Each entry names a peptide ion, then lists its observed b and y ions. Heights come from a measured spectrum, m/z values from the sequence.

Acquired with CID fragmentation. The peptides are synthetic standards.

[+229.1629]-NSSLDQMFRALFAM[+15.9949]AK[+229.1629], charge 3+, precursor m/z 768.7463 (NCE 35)
[376.276, 125] <y1>,
[654.832, 125] <b9²⁺>,
[746.388, 1000] <b5>,
[779.925, 375] <y11²⁺>,
[855.945, 125] <b13²⁺>

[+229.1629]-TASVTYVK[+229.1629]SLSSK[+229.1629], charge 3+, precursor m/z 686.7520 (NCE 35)
[331.218, 60] <b1>,
[332.216, 10] <y4²⁺>,
[375.732, 10] <y5²⁺>,
[376.276, 140] <y1>,
[402.255, 40] <b2>,
[463.308, 70] <y2>,
[489.287, 70] <b3>,
[550.340, 160] <y3>,
[554.361, 120] <y6²⁺>,
[588.355, 80] <b4>,
[603.895, 130] <y7²⁺>,
[654.900, 560] <b8²⁺>,
[663.424, 100] <y4>,
[689.403, 20] <b5>,
[698.416, 120] <b9²⁺>,
[735.950, 110] <y9²⁺>,
[750.456, 180] <y5>,
[754.958, 110] <b10²⁺>,
[785.484, 70] <y10²⁺>,
[798.474, 110] <b11²⁺>,
[829.000, 110] <y11²⁺>,
[841.990, 40] <b12²⁺>,
[852.466, 40] <b6>,
[864.519, 180] <y12²⁺>,
[951.535, 1000] <b7>,
[1107.714, 30] <y6>

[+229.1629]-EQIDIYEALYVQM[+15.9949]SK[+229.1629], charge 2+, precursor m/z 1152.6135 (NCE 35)
[463.308, 10] <y2>,
[487.271, 20] <b2>,
[600.355, 20] <b3>,
[715.382, 120] <b4>,
[738.402, 20] <y4>,
[828.466, 50] <b5>,
[837.470, 20] <y5>,
[991.530, 30] <b6>,
[1000.534, 30] <y6>,
[1113.618, 20] <y7>,
[1120.572, 1000] <b7>,
[1184.655, 20] <y8>,
[1191.609, 50] <b8>,
[1304.694, 60] <b9>,
[1313.697, 10] <y9>,
[1467.757, 40] <b10>,
[1476.761, 30] <y10>,
[1566.825, 30] <b11>,
[1589.845, 20] <y11>,
[1694.884, 10] <b12>,
[1704.872, 10] <y12>

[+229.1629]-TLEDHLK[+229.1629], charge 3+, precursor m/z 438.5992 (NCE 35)
[313.713, 370] <y3²⁺>,
[331.218, 20] <b1>,
[371.226, 500] <y4²⁺>,
[376.276, 1000] <y1>,
[413.219, 790] <b5²⁺>,
[444.302, 30] <b2>,
[469.761, 160] <b6²⁺>,
[489.360, 840] <y2>,
[492.290, 20] <y6²⁺>,
[573.345, 390] <b3>,
[626.419, 20] <y3>,
[688.371, 610] <b4>,
[825.430, 70] <b5>

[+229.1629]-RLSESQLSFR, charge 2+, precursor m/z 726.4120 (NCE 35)
[322.187, 80] <y2>,
[369.201, 93] <y6²⁺>,
[386.271, 307] <b1>,
[401.735, 27] <b5²⁺>,
[409.219, 107] <y3>,
[433.722, 427] <y7²⁺>,
[465.764, 227] <b6²⁺>,
[499.355, 80] <b2>,
[522.303, 320] <y4>,
[533.780, 13] <y9²⁺>,
[565.822, 467] <b8²⁺>,
[586.387, 173] <b3>,
[639.356, 600] <b9²⁺>,
[650.362, 120] <y5>,
[715.430, 413] <b4>,
[737.394, 1000] <y6>,
[802.462, 80] <b5>,
[866.437, 107] <y7>,
[930.521, 213] <b6>,
[953.469, 320] <y8>,
[1043.605, 173] <b7>,
[1066.553, 894] <y9>,
[1130.637, 173] <b8>,
[1277.705, 520] <b9>

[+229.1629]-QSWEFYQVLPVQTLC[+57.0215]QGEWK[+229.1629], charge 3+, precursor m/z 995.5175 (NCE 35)
[358.229, 10] <b1>,
[376.276, 300] <y1>,
[438.742, 20] <y5²⁺>,
[445.261, 10] <b2>,
[518.758, 40] <y6²⁺>,
[562.355, 350] <y2>,
[575.300, 40] <y7²⁺>,
[625.824, 40] <y8²⁺>,
[631.340, 60] <b3>,
[689.853, 60] <y9²⁺>,
[691.398, 110] <y3>,
[739.387, 20] <y10²⁺>,
[748.419, 410] <y4>,
[760.383, 180] <b4>,
[787.914, 780] <y11²⁺>,
[844.456, 320] <y12²⁺>,
[876.478, 130] <y5>,
[893.990, 90] <y13²⁺>,
[907.451, 350] <b5>,
[958.019, 200] <y14²⁺>,
[1036.508, 420] <y6>,
[1039.551, 50] <y15²⁺>,
[1070.514, 140] <b6>,
[1149.592, 160] <y7>,
[1177.606, 30] <y17²⁺>,
[1198.573, 150] <b7>,
[1250.640, 130] <y8>,
[1270.646, 10] <y18²⁺>,
[1297.641, 440] <b8>,
[1314.162, 60] <y19²⁺>,
[1378.699, 60] <y9>,
[1410.725, 1000] <b9>,
[1477.767, 20] <y10>,
[1507.778, 20] <b10>,
[1574.820, 300] <y11>,
[1606.847, 70] <b11>,
[1687.904, 30] <y12>,
[1734.905, 20] <b12>,
[1835.953, 60] <b13>,
[1949.037, 20] <b14>

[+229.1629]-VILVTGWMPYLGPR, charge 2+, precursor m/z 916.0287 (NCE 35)
[329.193, 420] <y3>,
[442.277, 520] <y4>,
[555.407, 690] <b3>,
[605.341, 30] <y5>,
[654.475, 520] <b4>,
[702.393, 390] <y6>,
[755.523, 280] <b5>,
[812.544, 190] <b6>,
[833.434, 220] <y7>,
[998.624, 210] <b7>,
[1019.513, 180] <y8>,
[1076.535, 570] <y9>,
[1129.664, 280] <b8>,
[1177.582, 1000] <y10>,
[1226.717, 10] <b9>,
[1276.651, 510] <y11>,
[1389.735, 480] <y12>,
[1502.864, 500] <b11>,
[1559.886, 10] <b12>,
[1656.938, 10] <b13>

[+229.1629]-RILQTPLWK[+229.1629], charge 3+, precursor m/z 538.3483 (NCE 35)
[193.639, 50] <b1²⁺>,
[250.181, 30] <b2²⁺>,
[306.723, 50] <b3²⁺>,
[338.223, 10] <y3²⁺>,
[370.753, 230] <b4²⁺>,
[376.276, 470] <y1>,
[386.271, 220] <b1>,
[386.750, 100] <y4²⁺>,
[421.276, 310] <b5²⁺>,
[437.273, 50] <y5²⁺>,
[469.803, 150] <b6²⁺>,
[499.355, 10] <b2>,
[526.345, 450] <b7²⁺>,
[562.355, 1000] <y2>,
[612.439, 50] <b3>,
[619.385, 230] <b8²⁺>,
[675.439, 230] <y3>,
[740.498, 80] <b4>,
[772.492, 540] <y4>,
[841.546, 170] <b5>,
[873.540, 60] <y5>,
[1001.598, 10] <y6>,
[1051.682, 70] <b7>

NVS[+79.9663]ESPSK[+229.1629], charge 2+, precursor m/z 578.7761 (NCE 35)
[214.119, 60] <b2>,
[376.276, 150] <y1>,
[381.117, 50] <b3>,
[388.721, 20] <y5²⁺>,
[463.308, 80] <y2>,
[472.220, 50] <y6²⁺>,
[510.160, 150] <b4>,
[521.755, 260] <y7²⁺>,
[560.361, 1000] <y3>,
[597.192, 390] <b5>,
[647.393, 350] <y4>,
[694.244, 30] <b6>,
[776.435, 80] <y5>,
[781.276, 60] <b7>,
[943.434, 170] <y6>

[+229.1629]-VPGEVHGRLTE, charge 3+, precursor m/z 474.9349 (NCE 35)
[148.060, 20] <y1>,
[249.108, 30] <y2>,
[329.239, 180] <b1>,
[362.192, 20] <y3>,
[406.225, 740] <y7²⁺>,
[424.745, 300] <b6²⁺>,
[426.291, 260] <b2>,
[453.256, 160] <b7²⁺>,
[483.313, 70] <b3>,
[518.293, 30] <y4>,
[531.306, 80] <b8²⁺>,
[547.783, 130] <y10²⁺>,
[575.315, 930] <y5>,
[587.848, 110] <b9²⁺>,
[612.355, 1000] <b4>,
[638.372, 110] <b10²⁺>,
[711.424, 590] <b5>,
[712.374, 600] <y6>,
[811.442, 20] <y7>

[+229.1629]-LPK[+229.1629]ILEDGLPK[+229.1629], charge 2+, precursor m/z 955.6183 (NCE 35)
[343.254, 80] <b1>,
[376.276, 60] <y1>,
[473.328, 710] <y2>,
[586.413, 20] <y3>,
[634.405, 80] <b7²⁺>,
[643.434, 750] <y4>,
[662.916, 50] <b8²⁺>,
[719.458, 60] <b9²⁺>,
[758.461, 100] <y5>,
[767.984, 30] <b10²⁺>,
[784.495, 1000] <y10²⁺>,
[797.565, 70] <b3>,
[887.504, 60] <y6>,
[910.649, 90] <b4>,
[1000.588, 80] <y7>,
[1023.733, 70] <b5>,
[1113.672, 50] <y8>,
[1152.776, 110] <b6>,
[1267.803, 970] <b7>,
[1324.824, 80] <b8>,
[1437.908, 470] <b9>,
[1470.930, 10] <y9>,
[1534.961, 20] <b10>,
[1567.982, 320] <y10>

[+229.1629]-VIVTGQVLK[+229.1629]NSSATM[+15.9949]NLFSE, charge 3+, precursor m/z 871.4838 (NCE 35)
[329.239, 24] <b1>,
[382.161, 143] <y3>,
[442.323, 71] <b2>,
[495.245, 48] <y4>,
[541.391, 48] <b3>,
[609.288, 167] <y5>,
[642.439, 71] <b4>,
[698.968, 810] <b9²⁺>,
[699.460, 333] <b5>,
[756.323, 619] <y6>,
[787.390, 715] <y12²⁺>,
[799.506, 500] <b11²⁺>,
[827.519, 452] <b6>,
[843.022, 1000] <b12²⁺>,
[857.371, 643] <y7>,
[878.540, 572] <b13²⁺>,
[893.466, 48] <y14²⁺>,
[926.587, 119] <b7>,
[928.408, 191] <y8>,
[929.064, 333] <b14²⁺>,
[957.496, 48] <y15²⁺>,
[986.006, 48] <y16²⁺>,
[1002.582, 572] <b15²⁺>,
[1015.440, 214] <y9>,
[1036.530, 119] <y17²⁺>,
[1039.671, 71] <b8>,
[1059.603, 214] <b16²⁺>,
[1086.064, 71] <y18²⁺>,
[1102.472, 143] <y10>,
[1116.145, 834] <b17²⁺>,
[1142.606, 71] <y19²⁺>,
[1189.680, 381] <b18²⁺>,
[1216.515, 143] <y11>